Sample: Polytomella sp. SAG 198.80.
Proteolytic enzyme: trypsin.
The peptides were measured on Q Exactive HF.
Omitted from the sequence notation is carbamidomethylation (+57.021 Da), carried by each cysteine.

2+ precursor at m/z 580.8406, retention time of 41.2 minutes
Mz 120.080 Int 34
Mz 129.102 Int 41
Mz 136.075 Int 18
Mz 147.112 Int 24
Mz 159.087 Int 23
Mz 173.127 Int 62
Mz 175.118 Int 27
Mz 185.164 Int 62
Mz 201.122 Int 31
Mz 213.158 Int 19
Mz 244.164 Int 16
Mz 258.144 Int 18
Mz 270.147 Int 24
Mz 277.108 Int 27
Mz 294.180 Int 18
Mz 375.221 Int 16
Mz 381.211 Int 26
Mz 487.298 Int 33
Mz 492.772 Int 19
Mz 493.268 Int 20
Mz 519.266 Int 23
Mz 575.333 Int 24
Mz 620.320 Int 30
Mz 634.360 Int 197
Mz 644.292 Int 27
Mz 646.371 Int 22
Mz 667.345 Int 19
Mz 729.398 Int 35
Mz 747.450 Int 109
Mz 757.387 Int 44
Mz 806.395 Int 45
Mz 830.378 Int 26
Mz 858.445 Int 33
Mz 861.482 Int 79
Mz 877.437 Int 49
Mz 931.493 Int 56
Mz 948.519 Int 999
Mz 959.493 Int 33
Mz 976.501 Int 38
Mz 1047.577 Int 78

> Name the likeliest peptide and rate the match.
LVSNLFQLAR
Estimated confidence: 99%

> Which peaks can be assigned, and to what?
175.118 [y1], 487.298 [y4], 634.360 [y5], 747.450 [y6], 861.482 [y7], 948.519 [y8], 1047.577 [y9], 213.158 [b2], 931.493 [y8-NH3], 185.164 [a2], 120.080 [imm F]

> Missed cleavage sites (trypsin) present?
No, none.

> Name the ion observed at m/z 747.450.
Ion: y6. m/z: 747.450. Corresponds to the last 6 residues (LFQLAR), charge 1+.